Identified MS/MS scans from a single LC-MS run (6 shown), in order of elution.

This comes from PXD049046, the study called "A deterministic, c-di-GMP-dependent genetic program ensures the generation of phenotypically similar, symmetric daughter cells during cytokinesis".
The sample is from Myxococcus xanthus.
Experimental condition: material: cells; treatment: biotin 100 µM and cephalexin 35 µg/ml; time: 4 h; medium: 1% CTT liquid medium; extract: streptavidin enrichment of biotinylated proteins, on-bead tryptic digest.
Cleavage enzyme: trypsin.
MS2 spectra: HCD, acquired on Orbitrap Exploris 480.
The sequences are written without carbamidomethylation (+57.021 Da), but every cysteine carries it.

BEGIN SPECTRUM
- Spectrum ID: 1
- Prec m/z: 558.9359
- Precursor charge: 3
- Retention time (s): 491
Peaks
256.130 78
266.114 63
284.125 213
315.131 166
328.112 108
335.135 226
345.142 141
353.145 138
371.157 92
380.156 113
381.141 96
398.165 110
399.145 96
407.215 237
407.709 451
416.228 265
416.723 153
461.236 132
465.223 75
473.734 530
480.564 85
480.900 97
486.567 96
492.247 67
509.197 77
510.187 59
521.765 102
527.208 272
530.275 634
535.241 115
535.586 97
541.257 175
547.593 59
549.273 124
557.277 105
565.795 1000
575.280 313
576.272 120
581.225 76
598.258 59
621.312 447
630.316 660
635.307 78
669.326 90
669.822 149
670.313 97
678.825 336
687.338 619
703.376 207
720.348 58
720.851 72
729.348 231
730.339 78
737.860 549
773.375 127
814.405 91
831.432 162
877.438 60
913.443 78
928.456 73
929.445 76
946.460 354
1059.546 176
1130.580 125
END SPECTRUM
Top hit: EATNEALDQKNNEAK
Confidence: 0.99
PTMs: none | Molecular formula: C67H111N21O29 | Bond coverage: 11 of 14 | Order not shown by the fragments: N12-K15
Identified fragments: 461.236 (y4); 575.280 (y5); 703.376 (y6); 831.432 (y7); 946.460 (y8); 473.734 (y8 2+); 1059.546 (y9); 530.275 (y9 2+); 1130.580 (y10); 565.795 (y10 2+); 630.316 (y11 2+); 687.338 (y12 2+); 737.860 (y13 2+); 492.247 (y13 3+); 773.375 (y14 2+); 729.348 (b7); 814.405 (y7-NH3); 407.215 (y7-H2O 2+); 407.709 (y7-NH3 2+); 928.456 (y8-H2O); 465.223 (y8-NH3 2+); 521.765 (y9-NH3 2+); 621.312 (y11-H2O 2+); 678.825 (y12-NH3 2+); 284.125 (b3-H2O); 398.165 (b4-H2O); 527.208 (b5-H2O); 315.131 (int NEA); 345.142 (int TNE)

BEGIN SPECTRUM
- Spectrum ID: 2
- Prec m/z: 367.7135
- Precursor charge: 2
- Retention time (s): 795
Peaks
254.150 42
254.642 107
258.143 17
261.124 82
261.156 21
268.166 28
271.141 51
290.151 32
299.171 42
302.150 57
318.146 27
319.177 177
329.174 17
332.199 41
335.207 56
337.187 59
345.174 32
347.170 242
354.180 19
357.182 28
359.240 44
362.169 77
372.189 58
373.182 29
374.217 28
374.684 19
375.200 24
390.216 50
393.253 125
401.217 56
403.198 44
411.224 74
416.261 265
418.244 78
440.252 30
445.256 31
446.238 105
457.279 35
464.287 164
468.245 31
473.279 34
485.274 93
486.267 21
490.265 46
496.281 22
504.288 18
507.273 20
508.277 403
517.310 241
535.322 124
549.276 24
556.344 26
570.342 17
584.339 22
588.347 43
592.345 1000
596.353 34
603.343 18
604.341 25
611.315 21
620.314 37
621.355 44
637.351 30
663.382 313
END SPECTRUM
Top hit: AAGAAFVK
Confidence: 0.99
PTMs: none | Molecular formula: C34H55N9O9 | Bond coverage: 5 of 7 | Order not shown by the fragments: F6-K8
Identified fragments: 393.253 (y3); 464.287 (y4); 535.322 (y5); 268.166 (y5 2+); 592.345 (y6); 663.382 (y7); 332.199 (y7 2+); 271.141 (b4); 290.151 (int AAF); 347.170 (int GAAF)

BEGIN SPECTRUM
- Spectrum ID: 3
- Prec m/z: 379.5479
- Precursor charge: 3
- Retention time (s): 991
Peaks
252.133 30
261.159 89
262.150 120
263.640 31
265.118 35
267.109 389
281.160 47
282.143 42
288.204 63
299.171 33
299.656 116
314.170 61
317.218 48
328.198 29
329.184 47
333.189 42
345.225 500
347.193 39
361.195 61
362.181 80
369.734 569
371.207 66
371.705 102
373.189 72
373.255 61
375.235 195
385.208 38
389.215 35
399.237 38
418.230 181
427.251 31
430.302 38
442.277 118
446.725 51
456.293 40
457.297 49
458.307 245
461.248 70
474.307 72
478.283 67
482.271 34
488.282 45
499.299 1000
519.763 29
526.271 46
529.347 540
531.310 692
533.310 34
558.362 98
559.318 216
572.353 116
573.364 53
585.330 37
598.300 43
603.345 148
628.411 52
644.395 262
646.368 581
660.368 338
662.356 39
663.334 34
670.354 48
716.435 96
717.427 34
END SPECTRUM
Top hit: YEKIEVLSR
Confidence: 0.90
PTMs: none | Molecular formula: C51H85N13O16 | Bond coverage: 5 of 8 | Order not shown by the fragments: Y1-K3, S8-R9
Identified fragments: 262.150 (y2); 375.235 (y3); 474.307 (y4); 603.345 (y5); 716.435 (y6); 663.334 (b5); 456.293 (y4-H2O); 585.330 (y5-H2O); 478.283 (y8-H2O 2+); 373.189 (b6-NH3 2+); 265.118 (a2)
Another precursor seems to contribute: IFGPVAR (2+), giving 261.159 (b2); 345.225 (y3); 442.277 (y4); 499.299 (y5); 646.368 (y6)

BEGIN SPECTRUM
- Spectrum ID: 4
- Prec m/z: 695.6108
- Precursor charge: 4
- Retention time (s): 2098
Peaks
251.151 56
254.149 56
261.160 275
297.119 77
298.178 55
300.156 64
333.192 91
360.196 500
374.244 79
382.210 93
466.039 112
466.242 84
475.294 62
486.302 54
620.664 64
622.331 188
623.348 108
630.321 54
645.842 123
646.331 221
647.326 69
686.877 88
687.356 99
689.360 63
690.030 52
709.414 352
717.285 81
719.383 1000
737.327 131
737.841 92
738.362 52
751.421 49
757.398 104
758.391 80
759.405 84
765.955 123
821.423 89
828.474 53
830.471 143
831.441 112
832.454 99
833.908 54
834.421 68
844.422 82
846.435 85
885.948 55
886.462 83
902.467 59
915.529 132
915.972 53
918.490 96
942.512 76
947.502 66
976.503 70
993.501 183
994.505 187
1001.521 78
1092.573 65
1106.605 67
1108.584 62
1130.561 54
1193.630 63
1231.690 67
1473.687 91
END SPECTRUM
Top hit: FLLTPGGHPPTLPFENNDLPGVYAGR
Confidence: 0.90
PTMs: none | Molecular formula: C129H191N33O36 | Bond coverage: 8 of 25 | Order not shown by the fragments: F1-L2, P5-L12, P13-N17, D18-L19, G21-V22, Y23-R26
Identified fragments: 466.242 (y4); 622.331 (y6); 719.383 (y7); 360.196 (y7 2+); 947.502 (y9); 261.160 (b2); 374.244 (b3); 475.294 (b4); 1231.690 (b12); 254.149 (int PGV); 717.285 (int PFENND)
Another precursor seems to contribute: VPTVFVDALDWK (2+), giving 298.178 (b3); 333.192 (y2); 846.435 (y7); 993.501 (y8); 1092.573 (y9); 1193.630 (y10)

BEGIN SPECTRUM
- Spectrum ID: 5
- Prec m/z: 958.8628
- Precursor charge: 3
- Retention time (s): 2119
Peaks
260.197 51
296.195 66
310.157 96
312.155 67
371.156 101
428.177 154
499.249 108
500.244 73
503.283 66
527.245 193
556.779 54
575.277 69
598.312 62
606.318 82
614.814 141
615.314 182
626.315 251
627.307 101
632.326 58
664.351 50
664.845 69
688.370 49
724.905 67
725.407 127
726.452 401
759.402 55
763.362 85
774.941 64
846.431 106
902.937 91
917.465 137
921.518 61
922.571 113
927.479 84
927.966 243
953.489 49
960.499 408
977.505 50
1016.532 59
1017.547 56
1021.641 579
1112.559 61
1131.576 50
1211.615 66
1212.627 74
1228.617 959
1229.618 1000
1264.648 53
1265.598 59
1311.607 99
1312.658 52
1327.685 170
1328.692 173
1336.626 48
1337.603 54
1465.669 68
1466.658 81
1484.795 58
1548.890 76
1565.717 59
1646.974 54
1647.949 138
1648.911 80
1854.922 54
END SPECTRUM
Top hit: KLVSAAGVPVVPGSEGVVPDVASALAEAER
Confidence: 0.90
PTMs: none | Molecular formula: C126H212N34O42 | Bond coverage: 13 of 29 | Order not shown by the fragments: K1-V8, P9-V10, P12-G16, A26-R30
Identified fragments: 575.277 (y5); 688.370 (y6); 759.402 (y7); 846.431 (y8); 917.465 (y9); 1016.532 (y10); 1131.576 (y11); 1228.617 (y12); 614.814 (y12 2+); 1327.685 (y13); 664.351 (y13 2+); 927.479 (y19 2+); 726.452 (b8); 922.571 (b10); 1021.641 (b11); 724.905 (b16 2+); 1646.974 (b18); 1017.547 (y21-H2O 2+); 921.518 (b20-NH3 2+); 296.195 (int VPV); 312.155 (int VPD); 371.156 (int PGSE); 428.177 (int PGSEG); 527.245 (int PGSEGV); 615.314 (y12 2+ 13C); 1229.618 (y12 13C); 1328.692 (y13 13C)

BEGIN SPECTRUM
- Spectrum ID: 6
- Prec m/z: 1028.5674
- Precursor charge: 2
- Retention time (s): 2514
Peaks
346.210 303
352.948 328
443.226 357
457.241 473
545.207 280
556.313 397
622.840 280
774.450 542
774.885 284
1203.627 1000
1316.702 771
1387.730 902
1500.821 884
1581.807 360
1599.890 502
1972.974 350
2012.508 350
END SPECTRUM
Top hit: LSQQVLALDQWPLFELR
Confidence: 0.90
PTMs: none | Molecular formula: C96H150N24O26 | Bond coverage: 6 of 16 | Order not shown by the fragments: L1-Q4, D9-W11, P12-R17
Identified fragments: 774.450 (y6); 1203.627 (y9); 1316.702 (y10); 1387.730 (y11); 1500.821 (y12); 1599.890 (y13); 457.241 (b4); 556.313 (b5); 443.226 (int SQQV)